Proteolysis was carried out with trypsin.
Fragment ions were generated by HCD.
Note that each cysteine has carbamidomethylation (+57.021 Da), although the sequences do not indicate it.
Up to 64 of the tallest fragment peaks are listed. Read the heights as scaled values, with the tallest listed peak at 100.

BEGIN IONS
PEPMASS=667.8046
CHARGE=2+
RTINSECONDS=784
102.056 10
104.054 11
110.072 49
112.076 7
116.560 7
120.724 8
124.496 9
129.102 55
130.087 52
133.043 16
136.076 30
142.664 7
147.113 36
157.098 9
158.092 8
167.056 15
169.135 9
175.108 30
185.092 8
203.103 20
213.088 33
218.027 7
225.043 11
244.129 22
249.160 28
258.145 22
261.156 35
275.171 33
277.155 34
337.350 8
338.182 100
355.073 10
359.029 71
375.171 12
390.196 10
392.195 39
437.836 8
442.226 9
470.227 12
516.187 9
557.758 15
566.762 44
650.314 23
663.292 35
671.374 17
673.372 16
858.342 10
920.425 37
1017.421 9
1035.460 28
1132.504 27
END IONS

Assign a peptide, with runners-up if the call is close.
TTPDSGLGTDDQK
Chance of being right: 0.90

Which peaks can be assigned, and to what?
{"129.102": "y1-H2O", "130.087": "y1-NH3", "566.762": "y11++", "920.425": "y9", "147.113": "y1", "663.292": "y6", "275.171": "y2", "175.108": "a2", "1035.460": "y10", "1132.504": "y11", "258.145": "y2-NH3", "203.103": "b2", "557.758": "y11-H2O++", "470.227": "int. PDSGL", "390.196": "y3", "185.092": "b2-H2O"}

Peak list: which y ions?
y1, y2, y3, y6, y9, y10 and y11.

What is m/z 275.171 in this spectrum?
That peak, m/z 275.171, is y2: the last 2 residues (QK), charge 1+.

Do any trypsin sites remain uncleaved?
None were missed.

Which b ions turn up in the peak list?
b2.